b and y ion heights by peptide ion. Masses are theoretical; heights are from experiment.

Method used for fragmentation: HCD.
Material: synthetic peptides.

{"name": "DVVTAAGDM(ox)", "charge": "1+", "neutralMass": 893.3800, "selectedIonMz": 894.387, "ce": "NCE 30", "peak_mz": [166.053,215.103,281.080,314.171,338.102,409.139,415.219,480.176,581.224], "height": [390,480,420,380,640,1000,220,320,220], "label": ["y1+","b2+","y2+","b3+","y3+","y4+","b4+","y5+","y6+"]}

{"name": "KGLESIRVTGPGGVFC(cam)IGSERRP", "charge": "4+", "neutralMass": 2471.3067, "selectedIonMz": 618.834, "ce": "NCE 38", "peak_mz": [116.071,186.124,214.640,272.172,299.208,322.677,392.737,407.730,477.910,487.745,515.282,561.280,610.329,626.854,639.340,653.351,667.835,676.388,682.362,701.369,716.362,725.376,744.872,749.922,763.071,782.078,795.396,814.453,844.930,914.991], "height": [45,45,269,45,15,30,30,30,30,30,15,45,15,60,30,45,60,30,209,45,75,254,104,30,209,1000,134,30,75,30], "label": ["y1+","b2+","y3++","y2+","b3+","y5++","b7++","y7++","y13+++","y8++","b5+","y9++","b18+++","b13++","b19+++","y18+++","y12++","b14++","y19+++","y6+","y13++","y20+++","y14++","b15++","y21+++","y22+++","y15++","y7+","y16++","b18++"]}

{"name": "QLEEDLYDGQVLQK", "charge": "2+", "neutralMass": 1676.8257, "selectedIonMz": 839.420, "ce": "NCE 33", "peak_mz": [147.113,242.150,275.171,371.193,388.255,487.324,500.235,615.262,615.382,672.404,728.346,775.391,787.431,891.409,950.494,1063.578,1178.605,1191.516,1307.648,1436.690], "height": [200,480,290,170,500,210,50,90,70,500,50,30,1000,20,760,220,210,20,150,180], "label": ["y1+","b2+","y2+","b3+","y3+","y4+","b4+","b5+","y5+","y6+","b6+","y13++","y7+","b7+","y8+","y9+","y10+","b10+","y11+","y12+"]}

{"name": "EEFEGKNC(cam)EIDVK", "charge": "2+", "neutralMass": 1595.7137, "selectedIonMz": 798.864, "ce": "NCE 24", "peak_mz": [147.113,246.181,259.092,361.208,669.822,676.277,734.343,877.408,1062.525,1351.547], "height": [286,1000,143,143,714,286,143,286,428,857], "label": ["y1+","y2+","b2+","y3+","y11++","b11++","y12++","y7+","y9+","b11+"]}

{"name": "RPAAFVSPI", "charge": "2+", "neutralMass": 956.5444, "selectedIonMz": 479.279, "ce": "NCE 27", "peak_mz": [229.155,316.187,365.206,396.235,413.732,543.304,642.372,729.404], "height": [1000,140,40,20,20,70,190,620], "label": ["y2+","y3+","b7++","b4+","b8++","b5+","b6+","b7+"]}

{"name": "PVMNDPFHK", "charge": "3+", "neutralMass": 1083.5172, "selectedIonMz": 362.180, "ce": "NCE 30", "peak_mz": [147.113,197.128,264.650,284.172,322.164,328.169,379.185,431.240,442.212,444.705,528.293,557.239,643.320,757.363,888.403], "height": [180,1000,520,710,10,350,20,520,320,50,950,290,70,200,80], "label": ["y1+","b2+","y4++","y2+","y5++","b3+","y6++","y3+","b4+","y7++","y4+","b5+","y5+","y6+","y7+"]}

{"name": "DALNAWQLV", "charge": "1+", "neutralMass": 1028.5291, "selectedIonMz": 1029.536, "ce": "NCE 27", "peak_mz": [118.086,187.071,231.170,300.155,359.229,414.198,485.235,545.308,616.345,671.315,730.388,799.373,912.457], "height": [30,20,20,90,120,170,1000,210,30,680,50,570,740], "label": ["y1+","b2+","y2+","b3+","y3+","b4+","b5+","y4+","y5+","b6+","y6+","b7+","b8+"]}

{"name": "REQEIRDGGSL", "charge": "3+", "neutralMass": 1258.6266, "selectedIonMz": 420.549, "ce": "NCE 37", "peak_mz": [132.102,219.134,286.151,414.210,464.236,492.746,521.257,543.252,564.773,656.336], "height": [1000,210,210,170,540,220,750,800,240,320], "label": ["y1+","y2+","b2+","b3+","b7++","b8++","b9++","b4+","b10++","b5+"]}

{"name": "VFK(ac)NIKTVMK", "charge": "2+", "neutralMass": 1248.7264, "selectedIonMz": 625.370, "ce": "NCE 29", "peak_mz": [147.113,247.144,278.153,377.222,417.250,478.269,502.302,531.293,575.836,606.364,644.377,719.448,833.491,873.519,972.588,1003.597,1103.628,1150.665], "height": [400,190,330,90,250,150,630,100,1000,210,120,100,470,120,150,540,140,80], "label": ["y1+","b2+","y2+","y3+","b3+","y4+","y8++","b4+","y9++","y5+","b5+","y6+","y7+","b7+","b8+","y8+","b9+","y9+"]}

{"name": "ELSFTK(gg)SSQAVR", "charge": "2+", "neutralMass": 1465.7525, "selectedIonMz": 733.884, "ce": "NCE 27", "peak_mz": [175.119,243.134,274.187,330.166,345.224,445.246,473.283,495.770,560.315,569.304,612.820,647.347,669.362,889.485,990.533,1137.601,1224.633,1292.648], "height": [240,180,110,110,220,150,100,280,300,520,830,1000,140,610,780,410,550,110], "label": ["y1+","b2+","y2+","b3+","y3+","y7++","y4+","y8++","y5+","y9++","y10++","y6+","y11++","y7+","y8+","y9+","y10+","b11+"]}

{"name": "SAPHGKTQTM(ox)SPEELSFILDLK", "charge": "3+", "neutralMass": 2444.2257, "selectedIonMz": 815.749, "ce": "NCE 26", "peak_mz": [147.113,159.076,260.197,375.224,393.188,488.308,528.251,571.767,601.392,620.293,652.361,679.352,684.814,695.877,748.460,749.336,805.878,807.411,819.918,835.492,849.394,908.458,922.928,948.576,979.470,998.519,1027.030,1055.494,1077.619,1093.525,1095.559,1142.526,1144.086,1150.067,1206.662,1303.714,1368.621,1390.746], "height": [222,74,519,222,74,185,259,370,111,74,1000,74,222,222,222,333,370,185,111,703,259,74,185,333,222,148,667,74,333,407,222,222,333,111,222,778,74,296], "label": ["y1+","b2+","y2+","y3+","b4+","y4+","b10++","b11++","y5+","b12++","y11++","b7+","b13++","y12++","y6+","b14++","b15++","b8+","y14++","y7+","b16++","b9+","b17++","y8+","b18++","y17++","y18++","b10+","y9+","b20++","y19++","b11+","y20++","b21++","y10+","y11+","b13+","y12+"]}

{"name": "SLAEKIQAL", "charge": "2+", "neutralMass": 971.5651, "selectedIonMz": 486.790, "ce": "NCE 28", "peak_mz": [132.102,201.123,203.139,272.160,331.198,385.724,386.732,401.203,421.243,443.274,444.282,529.298,572.377,642.382,701.419,770.441,772.456,841.478], "height": [770,610,160,90,50,20,20,30,20,50,30,20,130,120,220,100,1000,330], "label": ["y1+","b2+","y2+","b3+","y3+","b7++","y7++","b4+","b8++","y8++","y4+","b5+","y5+","b6+","y6+","b7+","y7+","b8+"]}

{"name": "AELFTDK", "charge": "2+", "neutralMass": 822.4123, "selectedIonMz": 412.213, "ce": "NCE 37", "peak_mz": [147.113,201.087,262.140,314.171,363.187,510.256,623.340,752.383], "height": [723,692,846,15,1000,477,231,31], "label": ["y1+","b2+","y2+","b3+","y3+","y4+","y5+","y6+"]}